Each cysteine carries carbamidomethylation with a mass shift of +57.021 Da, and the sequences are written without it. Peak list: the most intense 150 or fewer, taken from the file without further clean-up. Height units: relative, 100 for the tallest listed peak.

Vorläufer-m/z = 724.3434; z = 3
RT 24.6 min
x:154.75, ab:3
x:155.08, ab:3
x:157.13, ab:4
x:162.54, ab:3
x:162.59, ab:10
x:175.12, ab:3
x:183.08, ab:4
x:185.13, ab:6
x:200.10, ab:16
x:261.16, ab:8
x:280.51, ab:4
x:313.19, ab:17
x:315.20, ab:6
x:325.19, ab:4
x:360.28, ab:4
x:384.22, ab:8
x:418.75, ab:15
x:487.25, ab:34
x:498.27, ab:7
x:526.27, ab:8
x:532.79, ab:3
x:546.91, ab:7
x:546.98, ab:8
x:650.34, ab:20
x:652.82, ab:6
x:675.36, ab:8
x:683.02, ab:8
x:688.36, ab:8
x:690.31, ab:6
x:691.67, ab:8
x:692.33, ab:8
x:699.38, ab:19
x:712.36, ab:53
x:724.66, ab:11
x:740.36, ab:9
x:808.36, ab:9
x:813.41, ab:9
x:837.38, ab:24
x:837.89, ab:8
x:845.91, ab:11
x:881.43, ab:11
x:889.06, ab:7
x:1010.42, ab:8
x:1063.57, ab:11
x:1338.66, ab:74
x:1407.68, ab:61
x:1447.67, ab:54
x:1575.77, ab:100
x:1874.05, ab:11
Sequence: LAQANPAS(+79.97)PGDQKTPGAPENK
Confidence in the match: near certain
Modified residues: phosphorylation on S8; Elemental formula: C88H144N27O35P; Theoretical neutral mass: 2170.0056 Da; Error: +1.3 ppm; Matched intensity: 59%; From protein: Syntaxin-binding protein 6-like isoform X1 (LOC113063002, A0A6P6LYK8); Protein positions: 139-159; Precursor neutral mass: 2170.008 Da
Marked peaks:
1575.77,y16-H3PO4
1338.66,y13
1407.68,y14-H3PO4
712.36,y7
487.25,y4
837.38,y16^2
313.19,b3
200.10,internal AQ
813.41,y8
261.16,y2
384.22,b4
526.27,y10-H2O^2
837.89,y16^2 iso1
498.27,b5
185.13,b2
157.13,a2
155.08,internal PG

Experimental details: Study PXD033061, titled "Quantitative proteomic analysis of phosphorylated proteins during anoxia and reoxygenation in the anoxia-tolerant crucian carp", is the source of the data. Biological source: Carassius carassius. Conditions of this sample: material: brain; extract: phosphopeptides (TiO2 enrichment). The protease here was trypsin. The experiment used Q Exactive as its mass spectrometer.